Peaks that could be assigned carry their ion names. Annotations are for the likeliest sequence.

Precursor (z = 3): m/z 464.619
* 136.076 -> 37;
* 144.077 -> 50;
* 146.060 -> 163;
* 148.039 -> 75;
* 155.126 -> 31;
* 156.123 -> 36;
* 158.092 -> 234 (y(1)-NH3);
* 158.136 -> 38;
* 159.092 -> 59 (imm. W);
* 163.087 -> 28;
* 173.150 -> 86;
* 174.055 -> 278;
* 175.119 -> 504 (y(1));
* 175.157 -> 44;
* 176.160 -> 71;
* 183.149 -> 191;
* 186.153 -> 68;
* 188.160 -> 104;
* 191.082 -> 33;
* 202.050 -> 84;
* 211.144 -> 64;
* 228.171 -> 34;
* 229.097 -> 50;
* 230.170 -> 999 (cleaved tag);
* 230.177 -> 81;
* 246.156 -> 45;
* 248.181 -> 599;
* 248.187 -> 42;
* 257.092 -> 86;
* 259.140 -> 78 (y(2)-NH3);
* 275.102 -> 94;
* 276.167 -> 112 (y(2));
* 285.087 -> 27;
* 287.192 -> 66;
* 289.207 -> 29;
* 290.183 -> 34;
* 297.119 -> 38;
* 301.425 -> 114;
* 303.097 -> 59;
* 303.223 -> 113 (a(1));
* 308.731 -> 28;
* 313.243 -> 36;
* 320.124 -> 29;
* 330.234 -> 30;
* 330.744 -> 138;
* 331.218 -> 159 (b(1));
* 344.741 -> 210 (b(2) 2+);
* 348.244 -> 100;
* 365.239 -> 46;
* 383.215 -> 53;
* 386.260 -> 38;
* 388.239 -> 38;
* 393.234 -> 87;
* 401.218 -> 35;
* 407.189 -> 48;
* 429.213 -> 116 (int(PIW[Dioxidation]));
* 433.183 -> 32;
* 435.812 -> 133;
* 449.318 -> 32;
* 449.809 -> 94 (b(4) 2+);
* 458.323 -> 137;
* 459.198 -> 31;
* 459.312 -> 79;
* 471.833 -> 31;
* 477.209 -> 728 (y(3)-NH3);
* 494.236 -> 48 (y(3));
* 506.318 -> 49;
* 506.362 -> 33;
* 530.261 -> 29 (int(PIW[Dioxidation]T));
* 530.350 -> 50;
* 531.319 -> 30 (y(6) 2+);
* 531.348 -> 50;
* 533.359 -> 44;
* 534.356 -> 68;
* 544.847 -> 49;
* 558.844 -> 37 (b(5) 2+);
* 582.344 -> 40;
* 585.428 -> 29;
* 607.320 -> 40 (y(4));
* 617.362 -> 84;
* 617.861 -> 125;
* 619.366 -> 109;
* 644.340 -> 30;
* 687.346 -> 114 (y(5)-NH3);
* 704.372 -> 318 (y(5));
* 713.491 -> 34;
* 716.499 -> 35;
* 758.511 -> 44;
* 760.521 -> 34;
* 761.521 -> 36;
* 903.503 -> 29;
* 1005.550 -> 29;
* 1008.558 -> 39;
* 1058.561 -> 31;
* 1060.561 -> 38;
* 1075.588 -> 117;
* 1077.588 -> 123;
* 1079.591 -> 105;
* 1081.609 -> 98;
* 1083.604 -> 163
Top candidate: [TMT6plex]-TK[TMT6plex]PIW[Dioxidation]TR [probable]
Modifications: a TMT 6/10/11-plex tag on the N-terminus, a TMT 6/10/11-plex tag on K2 and dioxidation on W5
Formula: C58[13C]8H108N14[15N]2O16
Share of listed intensity explained: 41%
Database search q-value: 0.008

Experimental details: Species: Mus musculus. Sample details: run type: fraction series; material: hippocampus; time: 12 months of age; extract: RIPA-insoluble fraction (8 M urea, 2% SDS); tmt mix: wild type and N40K transgenic; fraction: 32. Protease: trypsin. Spectra from Q Exactive HF, fragmentation method HCD.